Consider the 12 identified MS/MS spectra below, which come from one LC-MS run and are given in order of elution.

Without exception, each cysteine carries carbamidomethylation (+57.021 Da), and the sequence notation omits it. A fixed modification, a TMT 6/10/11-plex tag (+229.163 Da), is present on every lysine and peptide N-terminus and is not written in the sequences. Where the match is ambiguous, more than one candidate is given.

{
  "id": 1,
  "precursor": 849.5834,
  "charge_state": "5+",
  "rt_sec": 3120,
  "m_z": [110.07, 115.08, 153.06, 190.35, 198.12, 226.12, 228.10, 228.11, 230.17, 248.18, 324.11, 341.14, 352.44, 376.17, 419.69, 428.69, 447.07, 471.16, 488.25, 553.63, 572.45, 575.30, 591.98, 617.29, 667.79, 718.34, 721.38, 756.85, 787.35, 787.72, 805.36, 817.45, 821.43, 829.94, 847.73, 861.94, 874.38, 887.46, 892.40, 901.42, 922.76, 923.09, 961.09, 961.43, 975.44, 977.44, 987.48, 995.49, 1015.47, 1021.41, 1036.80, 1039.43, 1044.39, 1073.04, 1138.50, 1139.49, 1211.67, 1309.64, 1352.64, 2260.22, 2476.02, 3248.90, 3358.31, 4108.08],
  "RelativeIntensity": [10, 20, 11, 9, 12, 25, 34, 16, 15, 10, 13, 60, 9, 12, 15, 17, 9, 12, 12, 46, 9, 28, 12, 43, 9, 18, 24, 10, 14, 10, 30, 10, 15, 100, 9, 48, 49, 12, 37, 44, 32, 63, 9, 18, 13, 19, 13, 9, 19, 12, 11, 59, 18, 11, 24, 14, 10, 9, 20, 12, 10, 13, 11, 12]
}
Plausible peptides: {"EEETSSM[Oxidation]VPQDPEDELETDDPEM[Oxidation]KRDSEEK": "90%"}
Mass error: -14.0 ppm
Matched intensity: 52%
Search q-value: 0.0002
Peak labels: 721.38 is y4 | 861.94 is y10^2+ | 922.76 is y19^3+ | 961.09 is y20^3+ | 488.25 is b2 | 617.29 is b3 | 718.34 is b4 | 805.36 is b5 | 892.40 is b6 | 1039.43 is b7 | 1138.50 is b8 | 829.94 is y10-CH4SO^2+ | 787.35 is b5-H2O | 874.38 is b6-H2O | 975.44 is b7-CH4SO | 1021.41 is b7-H2O | 341.14 is PQD internal | 471.16 is PEDE internal | 230.17 is cleaved tag | 923.09 is y19^3+ iso1 | 961.43 is y20^3+ iso1

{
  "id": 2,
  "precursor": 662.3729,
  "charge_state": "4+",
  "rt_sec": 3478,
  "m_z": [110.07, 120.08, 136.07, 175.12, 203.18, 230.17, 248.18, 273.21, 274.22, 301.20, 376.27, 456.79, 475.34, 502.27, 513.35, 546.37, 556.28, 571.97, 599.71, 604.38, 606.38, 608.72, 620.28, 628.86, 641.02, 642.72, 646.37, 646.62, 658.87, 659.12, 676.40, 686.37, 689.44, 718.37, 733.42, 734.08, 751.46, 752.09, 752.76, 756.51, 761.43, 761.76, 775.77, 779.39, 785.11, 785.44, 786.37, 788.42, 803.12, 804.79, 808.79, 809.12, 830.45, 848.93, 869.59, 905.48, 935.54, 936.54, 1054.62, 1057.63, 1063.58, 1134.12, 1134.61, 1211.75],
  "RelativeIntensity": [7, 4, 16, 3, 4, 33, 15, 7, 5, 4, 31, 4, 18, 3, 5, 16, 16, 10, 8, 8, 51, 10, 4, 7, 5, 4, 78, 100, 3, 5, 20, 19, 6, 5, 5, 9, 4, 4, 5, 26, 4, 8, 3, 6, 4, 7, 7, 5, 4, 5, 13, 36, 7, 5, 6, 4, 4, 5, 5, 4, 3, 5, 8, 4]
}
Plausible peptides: {"AM[Oxidation]GDTEIKDGERLPLAVK": "99%"}
Mass error: -15.3 ppm
Matched intensity: 59%
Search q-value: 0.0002
Peak labels: 376.27 is y1 | 475.34 is y2 | 546.37 is y3 | 756.51 is y5 | 869.59 is y6 | 513.35 is y7^2+ | 1211.75 is y9 | 606.38 is y9^2+ | 599.71 is y12^3+ | 642.72 is y13^3+ | 676.40 is y14^3+ | 301.20 is b1 | 620.28 is b4 | 718.37 is b9^2+ | 556.28 is b4-CH4SO | 786.37 is b6-CH4SO | 273.21 is a1 | 646.37 is p-CH4SO^4+ | 230.17 is cleaved tag | 646.62 is p-CH4SO^4+ iso1

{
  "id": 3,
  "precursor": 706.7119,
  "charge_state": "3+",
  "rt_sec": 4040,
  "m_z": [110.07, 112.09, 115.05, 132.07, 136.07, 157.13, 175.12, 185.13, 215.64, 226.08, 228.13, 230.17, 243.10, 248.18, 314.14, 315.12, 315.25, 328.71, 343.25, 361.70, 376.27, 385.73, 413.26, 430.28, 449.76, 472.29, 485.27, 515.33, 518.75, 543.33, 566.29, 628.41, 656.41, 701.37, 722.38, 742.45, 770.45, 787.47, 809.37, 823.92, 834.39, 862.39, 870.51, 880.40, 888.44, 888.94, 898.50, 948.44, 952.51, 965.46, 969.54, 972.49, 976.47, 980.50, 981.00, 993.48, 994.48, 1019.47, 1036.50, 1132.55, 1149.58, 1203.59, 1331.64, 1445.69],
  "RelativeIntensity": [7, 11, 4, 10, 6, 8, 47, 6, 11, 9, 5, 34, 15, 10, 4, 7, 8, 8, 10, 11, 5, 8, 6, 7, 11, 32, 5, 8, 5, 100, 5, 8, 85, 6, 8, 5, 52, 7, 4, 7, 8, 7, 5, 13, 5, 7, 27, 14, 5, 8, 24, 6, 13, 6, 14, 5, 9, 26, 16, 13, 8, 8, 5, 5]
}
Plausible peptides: {"IEAINQAIANEYEVRR": "99%"}
Mass error: -13.8 ppm
Matched intensity: 81%
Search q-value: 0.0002
Peak labels: 175.12 is y1 | 430.28 is y3 | 215.64 is y3^2+ | 722.38 is y5 | 361.70 is y5^2+ | 965.46 is y7 | 1036.50 is y8 | 518.75 is y8^2+ | 1149.58 is y9 | 823.92 is y14^2+ | 888.44 is y15^2+ | 343.25 is b1 | 472.29 is b2 | 543.33 is b3 | 656.41 is b4 | 770.45 is b5 | 898.50 is b6 | 969.54 is b7 | 413.26 is y3-NH3 | 834.39 is y6-NH3 | 948.44 is y7-NH3 | 1019.47 is y8-NH3 | 1132.55 is y9-NH3 | 566.29 is y9-H2O^2+ | 1203.59 is y10-NH3 | 1331.64 is y11-NH3 | 1445.69 is y12-NH3 | 952.51 is b7-NH3 | 315.25 is a1 | 515.33 is a3 | 628.41 is a4 | 742.45 is a5 | 870.51 is a6 | 157.13 is AI-CO internal | 185.13 is AI internal | 228.13 is IN internal | 243.10 is NQ internal | 314.14 is NQA internal | 315.12 is ANE internal | 112.09 is immonium R-NH3 | 136.07 is immonium Y | 230.17 is cleaved tag | 888.94 is y15^2+ iso1

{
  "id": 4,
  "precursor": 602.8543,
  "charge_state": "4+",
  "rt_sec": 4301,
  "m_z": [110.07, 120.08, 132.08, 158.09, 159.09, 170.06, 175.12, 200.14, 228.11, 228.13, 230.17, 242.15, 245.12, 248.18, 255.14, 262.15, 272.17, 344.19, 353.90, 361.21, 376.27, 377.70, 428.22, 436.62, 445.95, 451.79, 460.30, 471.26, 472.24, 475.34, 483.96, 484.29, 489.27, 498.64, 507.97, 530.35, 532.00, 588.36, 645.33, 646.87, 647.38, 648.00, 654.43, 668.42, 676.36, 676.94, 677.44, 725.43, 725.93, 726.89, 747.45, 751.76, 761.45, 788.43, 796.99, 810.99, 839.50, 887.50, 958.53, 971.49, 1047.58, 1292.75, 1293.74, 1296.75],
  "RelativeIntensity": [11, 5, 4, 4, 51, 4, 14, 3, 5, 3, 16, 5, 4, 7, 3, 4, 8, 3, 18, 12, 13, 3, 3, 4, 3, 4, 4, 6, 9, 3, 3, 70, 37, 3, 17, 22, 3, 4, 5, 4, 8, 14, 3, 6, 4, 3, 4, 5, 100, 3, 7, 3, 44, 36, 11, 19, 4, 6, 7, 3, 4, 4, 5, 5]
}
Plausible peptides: {"KKDLYDAVWIQVSR": "99%"}
Mass error: -13.1 ppm
Matched intensity: 73%
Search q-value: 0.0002
Peak labels: 175.12 is y1 | 262.15 is y2 | 361.21 is y3 | 489.27 is y4 | 788.43 is y6 | 887.50 is y7 | 958.53 is y8 | 530.35 is b3^2+ | 353.90 is b3^3+ | 668.42 is b5^2+ | 445.95 is b5^3+ | 725.93 is b6^2+ | 484.29 is b6^3+ | 761.45 is b7^2+ | 507.97 is b7^3+ | 810.99 is b8^2+ | 158.09 is y1-NH3 | 245.12 is y2-NH3 | 344.19 is y3-NH3 | 471.26 is y4-H2O | 472.24 is y4-NH3 | 200.14 is QV-CO internal | 228.13 is QV internal | 242.15 is IQ internal | 428.22 is WIQ internal | 159.09 is immonium W | 230.17 is cleaved tag

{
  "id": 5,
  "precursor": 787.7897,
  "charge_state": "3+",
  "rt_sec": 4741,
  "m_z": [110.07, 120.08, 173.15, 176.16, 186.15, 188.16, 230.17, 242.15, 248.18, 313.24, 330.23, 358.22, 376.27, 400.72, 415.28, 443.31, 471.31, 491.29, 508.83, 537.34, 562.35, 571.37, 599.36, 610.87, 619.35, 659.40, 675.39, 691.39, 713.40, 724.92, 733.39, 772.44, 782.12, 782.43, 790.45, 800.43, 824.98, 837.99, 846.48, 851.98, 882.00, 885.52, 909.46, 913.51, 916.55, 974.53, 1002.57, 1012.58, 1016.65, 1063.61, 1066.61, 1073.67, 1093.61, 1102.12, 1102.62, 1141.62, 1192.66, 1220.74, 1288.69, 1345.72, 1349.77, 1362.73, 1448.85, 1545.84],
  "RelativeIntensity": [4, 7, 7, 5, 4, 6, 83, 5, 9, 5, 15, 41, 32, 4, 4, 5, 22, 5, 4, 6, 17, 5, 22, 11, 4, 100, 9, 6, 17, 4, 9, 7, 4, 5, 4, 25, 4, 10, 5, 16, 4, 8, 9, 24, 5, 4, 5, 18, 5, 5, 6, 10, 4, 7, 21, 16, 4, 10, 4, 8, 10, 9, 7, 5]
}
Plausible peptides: {"QLQNSLVEFGKPWK": "99%"}
Mass error: -14.9 ppm
Matched intensity: 79%
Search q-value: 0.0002
Peak labels: 376.27 is y1 | 562.35 is y2 | 659.40 is y3 | 1016.65 is y4 | 508.83 is y4^2+ | 1073.67 is y5 | 537.34 is y5^2+ | 1220.74 is y6 | 610.87 is y6^2+ | 1349.77 is y7 | 675.39 is y7^2+ | 1448.85 is y8 | 724.92 is y8^2+ | 824.98 is y10^2+ | 882.00 is y11^2+ | 1002.57 is y13^2+ | 358.22 is b1 | 471.31 is b2 | 599.36 is b3 | 713.40 is b4 | 800.43 is b5 | 913.51 is b6 | 1012.58 is b7 | 1141.62 is b8 | 1288.69 is b9 | 1345.72 is b10 | 851.98 is b11^2+ | 782.43 is b5-H2O | 330.23 is a1 | 443.31 is a2 | 571.37 is a3 | 772.44 is a5 | 885.52 is a6 | 782.12 is p-NH3^3+ | 242.15 is LQ internal | 415.28 is GK internal | 691.39 is EFGK internal | 120.08 is immonium F | 230.17 is cleaved tag

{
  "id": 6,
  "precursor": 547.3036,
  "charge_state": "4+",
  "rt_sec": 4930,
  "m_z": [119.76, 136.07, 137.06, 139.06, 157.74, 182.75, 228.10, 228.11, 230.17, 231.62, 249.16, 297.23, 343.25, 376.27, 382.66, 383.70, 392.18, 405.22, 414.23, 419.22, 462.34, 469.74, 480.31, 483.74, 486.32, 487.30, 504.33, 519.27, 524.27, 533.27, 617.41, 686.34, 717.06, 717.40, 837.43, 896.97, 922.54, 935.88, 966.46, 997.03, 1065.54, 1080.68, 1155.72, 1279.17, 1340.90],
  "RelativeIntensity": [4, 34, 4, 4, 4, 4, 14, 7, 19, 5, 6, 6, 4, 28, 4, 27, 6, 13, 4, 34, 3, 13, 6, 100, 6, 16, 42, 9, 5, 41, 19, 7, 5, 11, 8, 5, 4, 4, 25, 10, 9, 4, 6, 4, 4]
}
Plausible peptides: {"IHGGDGAEVYIDLLQK": "99%"}
Mass error: -13.5 ppm
Matched intensity: 73%
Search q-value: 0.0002
Peak labels: 376.27 is y1 | 504.33 is y2 | 617.41 is y3 | 343.25 is b1 | 480.31 is b2 | 383.70 is b6^2+ | 837.43 is b7 | 419.22 is b7^2+ | 966.46 is b8 | 483.74 is b8^2+ | 1065.54 is b9 | 533.27 is b9^2+ | 486.32 is y2-H2O | 487.30 is y2-NH3 | 524.27 is b9-H2O^2+ | 896.97 is b15-H2O^2+ | 392.18 is EVY internal | 136.07 is immonium Y | 230.17 is cleaved tag

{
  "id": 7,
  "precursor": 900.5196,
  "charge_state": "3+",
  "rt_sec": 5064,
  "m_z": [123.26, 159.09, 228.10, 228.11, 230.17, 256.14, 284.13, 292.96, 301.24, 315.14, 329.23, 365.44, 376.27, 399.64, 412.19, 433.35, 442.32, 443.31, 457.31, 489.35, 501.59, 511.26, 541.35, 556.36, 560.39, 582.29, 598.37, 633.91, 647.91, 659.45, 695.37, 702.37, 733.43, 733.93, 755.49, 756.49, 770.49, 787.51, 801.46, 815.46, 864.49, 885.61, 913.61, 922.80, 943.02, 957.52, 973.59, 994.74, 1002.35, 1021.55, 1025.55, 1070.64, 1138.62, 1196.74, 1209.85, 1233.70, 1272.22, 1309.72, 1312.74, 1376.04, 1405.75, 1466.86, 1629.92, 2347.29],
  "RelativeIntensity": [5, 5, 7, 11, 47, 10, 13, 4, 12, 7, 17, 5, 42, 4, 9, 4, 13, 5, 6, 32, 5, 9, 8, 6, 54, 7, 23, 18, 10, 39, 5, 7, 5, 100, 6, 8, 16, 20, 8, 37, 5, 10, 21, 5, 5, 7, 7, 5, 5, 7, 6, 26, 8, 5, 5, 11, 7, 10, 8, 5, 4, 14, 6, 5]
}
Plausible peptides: {"VIGGKPANVGDYPWQVAIK": "99%"}
Mass error: -15.1 ppm
Matched intensity: 76%
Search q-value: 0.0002
Peak labels: 376.27 is y1 | 489.35 is y2 | 560.39 is y3 | 659.45 is y4 | 787.51 is y5 | 973.59 is y6 | 1070.64 is y7 | 1233.70 is y8 | 1405.75 is y10 | 329.23 is b1 | 442.32 is b2 | 556.36 is b4 | 913.61 is b5 | 457.31 is b5^2+ | 541.35 is b7^2+ | 598.37 is b8^2+ | 647.91 is b9^2+ | 1466.86 is b11 | 733.93 is b11^2+ | 1629.92 is b12 | 815.46 is b12^2+ | 770.49 is y5-NH3 | 301.24 is a1 | 885.61 is a5 | 256.14 is PW-CO internal | 284.13 is PW internal | 315.14 is WQ internal | 412.19 is PWQ internal | 511.26 is PWQV internal | 582.29 is PWQVA internal | 159.09 is immonium W | 230.17 is cleaved tag

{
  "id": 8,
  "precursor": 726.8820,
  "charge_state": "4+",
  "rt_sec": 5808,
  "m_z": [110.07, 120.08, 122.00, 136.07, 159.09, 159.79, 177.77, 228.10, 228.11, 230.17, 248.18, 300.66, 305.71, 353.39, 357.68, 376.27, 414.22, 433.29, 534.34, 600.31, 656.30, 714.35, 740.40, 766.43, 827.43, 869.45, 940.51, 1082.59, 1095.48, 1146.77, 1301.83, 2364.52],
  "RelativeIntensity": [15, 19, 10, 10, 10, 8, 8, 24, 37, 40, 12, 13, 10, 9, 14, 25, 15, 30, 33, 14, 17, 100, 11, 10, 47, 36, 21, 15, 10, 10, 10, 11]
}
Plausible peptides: {"SGPENLLVEPWTRDGFLTETGK": "90%"}
Mass error: -15.3 ppm
Matched intensity: 55%
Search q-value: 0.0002
Peak labels: 376.27 is y1 | 433.29 is y2 | 534.34 is y3 | 600.31 is b4 | 714.35 is b5 | 827.43 is b6 | 940.51 is b7 | 656.30 is PWTRD internal | 120.08 is immonium F | 159.09 is immonium W | 230.17 is cleaved tag

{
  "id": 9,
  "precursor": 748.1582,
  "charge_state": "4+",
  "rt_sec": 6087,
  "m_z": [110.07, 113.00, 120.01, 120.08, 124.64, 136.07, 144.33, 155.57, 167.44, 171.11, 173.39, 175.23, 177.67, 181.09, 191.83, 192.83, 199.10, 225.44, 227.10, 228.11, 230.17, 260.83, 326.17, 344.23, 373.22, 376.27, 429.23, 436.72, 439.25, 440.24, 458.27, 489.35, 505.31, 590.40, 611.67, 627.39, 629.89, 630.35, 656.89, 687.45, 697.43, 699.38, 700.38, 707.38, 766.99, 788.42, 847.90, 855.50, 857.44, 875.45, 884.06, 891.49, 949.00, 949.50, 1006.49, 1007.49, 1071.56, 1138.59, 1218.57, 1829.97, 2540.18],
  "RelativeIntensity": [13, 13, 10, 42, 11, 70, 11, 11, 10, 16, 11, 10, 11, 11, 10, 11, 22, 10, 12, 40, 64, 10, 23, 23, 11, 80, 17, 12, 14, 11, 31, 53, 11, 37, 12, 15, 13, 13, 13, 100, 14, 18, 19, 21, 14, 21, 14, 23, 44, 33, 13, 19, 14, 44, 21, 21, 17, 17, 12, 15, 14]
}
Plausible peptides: {"IDATSASMLASKFDVSGYPTIK": "90%"}
Mass error: -13.8 ppm
Matched intensity: 57%
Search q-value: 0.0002
Peak labels: 376.27 is y1 | 489.35 is y2 | 590.40 is y3 | 687.45 is y4 | 344.23 is y4^2+ | 458.27 is b2 | 630.35 is b4 | 788.42 is b6 | 875.45 is b7 | 1006.49 is b8 | 891.49 is b13^2+ | 949.00 is b14^2+ | 699.38 is b5-H2O | 857.44 is b7-H2O | 171.11 is PT-CO internal | 181.09 is PT-H2O internal | 199.10 is PT internal | 707.38 is SKFD internal | 120.08 is immonium F | 136.07 is immonium Y | 230.17 is cleaved tag | 1007.49 is b8 iso1

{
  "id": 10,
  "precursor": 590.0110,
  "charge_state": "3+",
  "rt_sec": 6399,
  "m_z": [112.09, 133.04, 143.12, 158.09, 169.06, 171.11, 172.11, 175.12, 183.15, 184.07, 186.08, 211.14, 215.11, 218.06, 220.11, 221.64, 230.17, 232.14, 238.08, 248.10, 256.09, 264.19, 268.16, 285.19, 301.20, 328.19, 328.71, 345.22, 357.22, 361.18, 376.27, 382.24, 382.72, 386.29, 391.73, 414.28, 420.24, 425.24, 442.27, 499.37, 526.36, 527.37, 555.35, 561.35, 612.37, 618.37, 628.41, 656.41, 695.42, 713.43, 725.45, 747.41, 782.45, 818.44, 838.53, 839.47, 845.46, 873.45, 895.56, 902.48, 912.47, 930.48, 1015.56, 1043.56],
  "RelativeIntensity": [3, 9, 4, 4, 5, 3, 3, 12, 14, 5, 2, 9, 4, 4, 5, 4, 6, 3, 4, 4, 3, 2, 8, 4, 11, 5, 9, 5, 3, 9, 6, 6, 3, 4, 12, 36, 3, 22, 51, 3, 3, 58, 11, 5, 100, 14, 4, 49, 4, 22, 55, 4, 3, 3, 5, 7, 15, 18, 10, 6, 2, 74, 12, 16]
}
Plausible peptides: {"ALLEGCGLLGLPLGR": "99%"}
Mass error: -9.5 ppm
Matched intensity: 84%
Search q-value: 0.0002
Peak labels: 175.12 is y1 | 232.14 is y2 | 345.22 is y3 | 442.27 is y4 | 221.64 is y4^2+ | 555.35 is y5 | 612.37 is y6 | 725.45 is y7 | 838.53 is y8 | 895.56 is y9 | 301.20 is b1 | 414.28 is b2 | 527.37 is b3 | 656.41 is b4 | 713.43 is b5 | 873.45 is b6 | 930.48 is b7 | 1043.56 is b8 | 158.09 is y1-NH3 | 215.11 is y2-NH3 | 328.19 is y3-NH3 | 425.24 is y4-NH3 | 695.42 is b5-H2O | 912.47 is b7-H2O | 386.29 is a2 | 499.37 is a3 | 628.41 is a4 | 845.46 is a6 | 902.48 is a7 | 1015.56 is a8 | 143.12 is GL-CO internal | 171.11 is GL internal | 183.15 is LP-CO internal | 211.14 is LP internal | 218.06 is GC internal | 268.16 is GLP internal | 112.09 is immonium R-NH3 | 133.04 is immonium C(cam) | 230.17 is cleaved tag

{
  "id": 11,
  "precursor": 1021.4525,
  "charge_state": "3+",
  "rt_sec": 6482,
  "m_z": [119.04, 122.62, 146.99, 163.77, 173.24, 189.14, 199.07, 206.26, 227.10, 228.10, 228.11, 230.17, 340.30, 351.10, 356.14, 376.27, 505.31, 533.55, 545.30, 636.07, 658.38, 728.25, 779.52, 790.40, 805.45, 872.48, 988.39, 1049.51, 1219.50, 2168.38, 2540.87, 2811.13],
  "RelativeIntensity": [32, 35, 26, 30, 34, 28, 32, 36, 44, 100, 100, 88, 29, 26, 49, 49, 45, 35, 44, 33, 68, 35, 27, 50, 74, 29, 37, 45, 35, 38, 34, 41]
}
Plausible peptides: {"DLSLFEDCEPEELTDWSM[Oxidation]DEK": "90%"}
Mass error: -15.3 ppm
Matched intensity: 36%
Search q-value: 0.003
Peak labels: 376.27 is y1 | 505.31 is y2 | 545.30 is b3 | 658.38 is b4 | 805.45 is b5 | 1049.51 is b7 | 790.40 is y5-CH4SO | 356.14 is EPE internal | 230.17 is cleaved tag

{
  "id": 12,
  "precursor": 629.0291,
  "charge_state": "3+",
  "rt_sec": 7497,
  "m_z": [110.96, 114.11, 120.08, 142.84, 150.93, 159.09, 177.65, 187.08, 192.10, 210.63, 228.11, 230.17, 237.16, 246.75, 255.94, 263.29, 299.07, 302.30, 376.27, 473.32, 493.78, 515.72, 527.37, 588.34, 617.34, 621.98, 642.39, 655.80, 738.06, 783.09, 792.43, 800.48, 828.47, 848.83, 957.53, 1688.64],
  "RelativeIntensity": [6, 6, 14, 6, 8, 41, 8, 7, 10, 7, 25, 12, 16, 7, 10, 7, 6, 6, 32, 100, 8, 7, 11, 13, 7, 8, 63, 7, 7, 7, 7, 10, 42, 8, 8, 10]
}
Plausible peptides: {"ILADWWAVLDPK": "99%"}
Mass error: -13.8 ppm
Matched intensity: 61%
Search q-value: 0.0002
Peak labels: 376.27 is y1 | 473.32 is y2 | 237.16 is y2^2+ | 588.34 is y3 | 527.37 is b3 | 642.39 is b4 | 828.47 is b5 | 800.48 is a5 | 159.09 is immonium W | 230.17 is cleaved tag

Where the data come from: The sample was obtained from Mus musculus. The proteins were cleaved with trypsin. Precursors were fragmented using HCD; instrument: Orbitrap Exploris 240.